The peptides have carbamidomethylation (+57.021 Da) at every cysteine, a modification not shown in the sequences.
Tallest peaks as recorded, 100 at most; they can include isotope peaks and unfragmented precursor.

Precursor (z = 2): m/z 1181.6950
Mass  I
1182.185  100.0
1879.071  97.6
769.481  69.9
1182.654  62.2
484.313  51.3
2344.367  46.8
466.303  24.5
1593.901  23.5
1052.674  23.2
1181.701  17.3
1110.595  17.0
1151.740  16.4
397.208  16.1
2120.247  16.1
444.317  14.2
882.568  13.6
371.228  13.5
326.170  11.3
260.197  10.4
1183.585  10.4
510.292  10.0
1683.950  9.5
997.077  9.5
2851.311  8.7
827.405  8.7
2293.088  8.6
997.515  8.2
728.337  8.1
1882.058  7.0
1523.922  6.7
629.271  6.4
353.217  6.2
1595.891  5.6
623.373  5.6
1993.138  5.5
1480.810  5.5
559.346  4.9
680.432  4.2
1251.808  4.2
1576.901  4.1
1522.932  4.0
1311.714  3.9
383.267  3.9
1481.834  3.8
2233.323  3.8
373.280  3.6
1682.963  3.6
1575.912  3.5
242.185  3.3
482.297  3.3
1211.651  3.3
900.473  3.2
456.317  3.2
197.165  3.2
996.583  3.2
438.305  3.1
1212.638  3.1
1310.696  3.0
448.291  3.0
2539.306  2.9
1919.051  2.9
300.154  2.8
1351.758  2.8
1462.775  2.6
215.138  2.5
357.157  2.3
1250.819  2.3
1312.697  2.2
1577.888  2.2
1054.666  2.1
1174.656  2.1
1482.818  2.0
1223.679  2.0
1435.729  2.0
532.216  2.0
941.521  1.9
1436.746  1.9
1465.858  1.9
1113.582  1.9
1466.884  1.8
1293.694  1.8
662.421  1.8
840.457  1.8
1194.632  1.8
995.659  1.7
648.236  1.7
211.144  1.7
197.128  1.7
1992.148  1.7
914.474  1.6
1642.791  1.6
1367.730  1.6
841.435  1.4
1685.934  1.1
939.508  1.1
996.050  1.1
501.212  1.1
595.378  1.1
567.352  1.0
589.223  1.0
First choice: ELKLPVCGSQVVGLIPLDAILK
ID confidence: 99%
Formula: C108H188N26O30S | Mass error: +2.1 ppm | Explained intensity: 56% | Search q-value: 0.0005 | Protein match: Formimidoyltransferase-cyclodeaminase (NEMVEDRAFT_v1g162049, A7RRV9) | Species: Nematostella vectensis | Order not shown by the fragments: P5-V6, G8-Q10, P16-L17, L21-K22
Fragment ions: 197.128 is int PV | 211.144 is int LP | 215.138 is a2 | 242.185 is y2-H2O | 260.197 is y2 | 300.154 is int LDA | 326.170 is int PLD | 353.217 is b3-H2O | 357.157 is int PVC | 371.228 is b3 | 373.280 is y3 | 383.267 is int VGLI | 397.208 is int PLDA | 438.305 is int KLPV | 444.317 is y4 | 456.317 is a4 | 466.303 is b4-H2O | 484.313 is b4 | 501.212 is int PVCGS | 510.292 is int PLDAI | 559.346 is y5 | 623.373 is int PLDAIL | 629.271 is int PVCGSQ | 662.421 is b6-H2O | 680.432 is b6 | 769.481 is y7 | 840.457 is b7 | 882.568 is y8 | 995.659 is y9 | 996.583 is y19^2 | 1052.674 is y10 | 1151.740 is y11 | 1194.632 is b11-NH3 | 1211.651 is b11 | 1250.819 is y12 | 1293.694 is b12-NH3 | 1310.696 is b12 | 1367.730 is b13 | 1480.810 is b14 | 1522.932 is y15 | 1575.912 is b15-H2O | 1576.901 is b15-NH3 | 1593.901 is b15 | 1682.963 is y16 | 1879.071 is y18 | 1919.051 is b18 | 1992.148 is y19 | 2120.247 is y20 | 2233.323 is y21

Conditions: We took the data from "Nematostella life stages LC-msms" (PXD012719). This sample is of Nematostella vectensis origin. For digestion, trypsin was used. Analysis was carried out on Q Exactive. These are deconvoluted peaks, so an ion of higher charge, the precursor included, can appear at its 1+ m/z.